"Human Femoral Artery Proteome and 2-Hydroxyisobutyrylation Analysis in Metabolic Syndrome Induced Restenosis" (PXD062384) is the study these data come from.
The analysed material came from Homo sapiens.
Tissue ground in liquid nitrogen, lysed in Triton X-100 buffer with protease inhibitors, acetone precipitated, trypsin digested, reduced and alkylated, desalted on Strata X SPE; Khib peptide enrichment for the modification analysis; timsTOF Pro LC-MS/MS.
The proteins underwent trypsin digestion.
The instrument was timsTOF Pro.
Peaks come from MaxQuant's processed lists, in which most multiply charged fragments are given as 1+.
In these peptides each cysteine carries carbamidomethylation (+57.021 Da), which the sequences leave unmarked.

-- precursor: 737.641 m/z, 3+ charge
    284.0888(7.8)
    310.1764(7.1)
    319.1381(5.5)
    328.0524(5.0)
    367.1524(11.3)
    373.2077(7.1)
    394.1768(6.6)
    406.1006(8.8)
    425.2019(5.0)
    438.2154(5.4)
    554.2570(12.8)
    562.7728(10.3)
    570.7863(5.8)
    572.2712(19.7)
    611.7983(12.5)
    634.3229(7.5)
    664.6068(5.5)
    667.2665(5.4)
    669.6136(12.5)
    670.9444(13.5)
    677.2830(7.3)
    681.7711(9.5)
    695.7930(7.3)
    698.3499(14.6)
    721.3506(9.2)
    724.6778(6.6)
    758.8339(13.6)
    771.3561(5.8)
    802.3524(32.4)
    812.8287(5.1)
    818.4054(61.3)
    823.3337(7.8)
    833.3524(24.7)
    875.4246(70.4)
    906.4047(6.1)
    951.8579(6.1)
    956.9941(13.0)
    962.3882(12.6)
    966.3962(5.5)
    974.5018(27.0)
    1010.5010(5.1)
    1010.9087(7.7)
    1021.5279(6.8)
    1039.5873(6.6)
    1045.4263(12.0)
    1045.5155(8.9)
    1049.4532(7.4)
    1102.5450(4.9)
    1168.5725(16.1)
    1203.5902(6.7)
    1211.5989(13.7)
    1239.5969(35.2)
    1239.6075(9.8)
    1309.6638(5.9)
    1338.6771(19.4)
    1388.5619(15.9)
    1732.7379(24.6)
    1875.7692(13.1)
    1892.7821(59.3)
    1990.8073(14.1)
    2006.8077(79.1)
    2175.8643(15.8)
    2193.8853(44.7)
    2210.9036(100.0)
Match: GFNCESKPEAEETCFDKY
Confidence: 0.99
PTMs: only the fixed ones | Chemical formula: C94H135N23O35S2 | Matched intensity: 42% | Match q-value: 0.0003 | Protein: Fibronectin (FN1, P02751) | Protein positions: 84-101 | Precursor neutral mass: 2209.901 Da | Stretches of unproven order: G1-F2, P8-E9, A10-E11, T13-C14, K17-Y18
Peak identities:
310.1764	y2
319.1381	b3
425.2019	y3
554.2570	y4-H2O
572.2712	y4
758.8339	y12 2+
802.3524	y13 2+
823.3337	b7
833.3524	y6
962.3882	y7
1049.4532	b9
1388.5619	y11
1732.7379	y14
1875.7692	y15-NH3
1892.7821	y15
2006.8077	y16
2210.9036	parent